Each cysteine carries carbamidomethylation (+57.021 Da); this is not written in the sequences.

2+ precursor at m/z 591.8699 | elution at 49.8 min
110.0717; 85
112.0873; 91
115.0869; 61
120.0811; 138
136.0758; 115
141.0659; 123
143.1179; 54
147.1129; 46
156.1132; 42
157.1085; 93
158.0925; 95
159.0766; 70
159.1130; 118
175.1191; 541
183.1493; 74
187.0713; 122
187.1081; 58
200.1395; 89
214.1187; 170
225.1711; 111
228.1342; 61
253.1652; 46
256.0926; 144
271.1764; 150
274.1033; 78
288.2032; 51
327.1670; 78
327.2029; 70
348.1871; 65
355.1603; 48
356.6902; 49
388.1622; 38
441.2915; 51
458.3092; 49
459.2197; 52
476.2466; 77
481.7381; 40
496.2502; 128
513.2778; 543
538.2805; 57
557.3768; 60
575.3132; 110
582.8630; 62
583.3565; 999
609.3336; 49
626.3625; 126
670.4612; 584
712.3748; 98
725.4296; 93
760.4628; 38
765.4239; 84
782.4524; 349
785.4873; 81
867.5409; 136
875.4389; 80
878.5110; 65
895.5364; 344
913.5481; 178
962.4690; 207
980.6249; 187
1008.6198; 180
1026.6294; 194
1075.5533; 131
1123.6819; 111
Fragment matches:
175.1191  y1
288.2032  y2
458.3092  y4
557.3768  y5
670.4612  y6
785.4873  y7
913.5481  y8
1026.6294  y9
513.2778  b4
626.3625  b5
725.4296  b6
782.4524  b7
895.5364  b8
1008.6198  b9
157.1085  y1-H2O
158.0925  y1-NH3
271.1764  y2-NH3
253.1652  b2-NH3
496.2502  b4-NH3
609.3336  b5-NH3
765.4239  b7-NH3
878.5110  b8-NH3
867.5409  a8
980.6249  a9
582.8630  precursor-H2O^2+
583.3565  precursor-NH3^2+
112.0873  Imm-R-NH3
Proposed peptide: RIQDIVGILR
Probability: 99%
PTMs: none
Elemental formula: C52H95N17O14
Error: +0.7 ppm
Species: Homo sapiens

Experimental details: Sample organism: Homo sapiens. Sample details: strain: HEK293; material: cells; extract: total proteome; method: SILAC labelling; fraction: 12. The proteins underwent trypsin digestion. Fragmentation: HCD.